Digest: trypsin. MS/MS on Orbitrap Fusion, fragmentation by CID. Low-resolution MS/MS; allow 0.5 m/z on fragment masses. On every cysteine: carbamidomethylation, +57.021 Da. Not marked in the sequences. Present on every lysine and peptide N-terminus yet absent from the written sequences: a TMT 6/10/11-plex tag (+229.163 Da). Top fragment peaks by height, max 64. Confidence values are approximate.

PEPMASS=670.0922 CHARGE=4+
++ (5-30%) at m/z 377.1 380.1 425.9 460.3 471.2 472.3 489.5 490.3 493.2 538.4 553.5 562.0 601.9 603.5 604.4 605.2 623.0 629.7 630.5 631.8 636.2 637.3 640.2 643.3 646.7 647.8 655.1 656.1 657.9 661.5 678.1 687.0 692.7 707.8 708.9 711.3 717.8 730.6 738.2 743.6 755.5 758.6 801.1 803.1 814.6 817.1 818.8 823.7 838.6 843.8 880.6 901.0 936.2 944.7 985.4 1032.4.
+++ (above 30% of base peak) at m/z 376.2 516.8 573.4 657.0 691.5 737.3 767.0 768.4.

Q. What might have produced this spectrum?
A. LQQCCILFDFMDSVSDLK
Confidence: confident
Alternative assignments: nothing close

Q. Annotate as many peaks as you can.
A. y1+ 376.2, y2+ 489.5, y4+ 691.5, y11++ 767.0, y12++ 823.7, b2+ 471.2, b6+ 1032.4, b6++ 516.8, b7++ 573.4, b12++ 901.0, b13++ 944.7, y1+ 13C 377.1, y2+ 13C 490.3, y4+ 13C 692.7